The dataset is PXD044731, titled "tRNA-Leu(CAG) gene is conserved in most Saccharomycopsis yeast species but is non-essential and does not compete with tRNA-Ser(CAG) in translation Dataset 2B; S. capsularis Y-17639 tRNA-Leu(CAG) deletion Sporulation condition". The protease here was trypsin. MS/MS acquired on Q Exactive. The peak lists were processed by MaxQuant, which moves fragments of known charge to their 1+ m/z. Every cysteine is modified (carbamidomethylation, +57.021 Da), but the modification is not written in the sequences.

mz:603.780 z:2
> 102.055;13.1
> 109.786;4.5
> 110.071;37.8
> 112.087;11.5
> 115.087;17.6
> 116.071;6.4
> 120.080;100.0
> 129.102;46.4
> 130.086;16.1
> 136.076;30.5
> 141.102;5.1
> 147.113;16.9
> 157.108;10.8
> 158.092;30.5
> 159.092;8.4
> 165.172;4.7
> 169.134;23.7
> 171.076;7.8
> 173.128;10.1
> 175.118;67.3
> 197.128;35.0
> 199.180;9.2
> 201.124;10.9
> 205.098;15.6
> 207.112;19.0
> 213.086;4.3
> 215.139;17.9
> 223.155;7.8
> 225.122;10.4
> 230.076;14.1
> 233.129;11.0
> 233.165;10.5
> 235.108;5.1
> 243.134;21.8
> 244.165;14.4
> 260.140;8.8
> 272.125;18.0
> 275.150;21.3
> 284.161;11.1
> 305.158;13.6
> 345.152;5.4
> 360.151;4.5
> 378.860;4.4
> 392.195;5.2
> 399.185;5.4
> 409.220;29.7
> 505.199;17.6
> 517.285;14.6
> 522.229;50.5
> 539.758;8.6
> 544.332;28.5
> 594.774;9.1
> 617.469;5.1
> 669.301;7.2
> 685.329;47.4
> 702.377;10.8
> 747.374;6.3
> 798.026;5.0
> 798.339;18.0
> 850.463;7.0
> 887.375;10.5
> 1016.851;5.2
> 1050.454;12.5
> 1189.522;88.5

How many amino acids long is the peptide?
Residues: 9.

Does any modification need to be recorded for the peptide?
None to report.

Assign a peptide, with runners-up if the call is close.
RYSDFESFR [high]

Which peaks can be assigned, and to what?
175.118 (y1); 409.220 (y3); 685.329 (y5); 887.375 (y7); 1050.454 (y8); 522.229 (b4); 669.301 (b5); 798.339 (b6); 157.108 (y1-H2O); 158.092 (y1-NH3); 305.158 (y2-NH3); 392.195 (y3-NH3); 505.199 (b4-NH3); 594.774 (prec-H2O 2+); 102.055 (imm E); 112.087 (imm R-NH3); 120.080 (imm F); 136.076 (imm Y)

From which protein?
Sorting nexin-3 (DASC09_051020, A0AAV5QTP5, Saccharomycopsis crataegensis), residues 75 to 83.